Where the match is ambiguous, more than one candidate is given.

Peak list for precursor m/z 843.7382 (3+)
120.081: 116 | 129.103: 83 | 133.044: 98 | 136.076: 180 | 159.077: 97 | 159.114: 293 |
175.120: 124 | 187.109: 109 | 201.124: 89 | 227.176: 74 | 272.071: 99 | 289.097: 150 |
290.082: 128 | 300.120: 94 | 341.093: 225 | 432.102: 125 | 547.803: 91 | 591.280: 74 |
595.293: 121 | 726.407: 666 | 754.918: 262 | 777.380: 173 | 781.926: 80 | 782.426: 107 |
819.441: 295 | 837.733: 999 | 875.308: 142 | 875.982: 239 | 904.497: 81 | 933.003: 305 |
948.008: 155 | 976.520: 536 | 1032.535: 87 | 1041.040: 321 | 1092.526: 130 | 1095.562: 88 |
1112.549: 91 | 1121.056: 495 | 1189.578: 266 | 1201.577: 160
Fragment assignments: 120.08 imm(F); 133.04 imm(C(cam)); 136.08 imm(Y); 175.12 y1; 272.07 b2-NH3; 289.10 b2; 290.08 internal-C[+57.0215]E; 432.10 b3-NH3; 547.80 y9^2; 726.41 y12^2; 819.44 y13^2; 837.73 prec-H2O^3; 875.31 b7-NH3; 875.98 y14^2; 933.00 y15^2; 976.52 y16^2; 1032.54 y17-NH3^2; 1041.04 y17^2; 1112.55 y18-NH3^2; 1121.06 y18^2
Likeliest peptide: QC[+57.0215]C[+57.0215]ESNLE[+57.0215]PLFSGYIETLRR 40%
Observed mass: 2528.193 Da

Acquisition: Proteins were subjected to digestion with trypsin. Data were collected with HCD fragmentation on Orbitrap Fusion Lumos.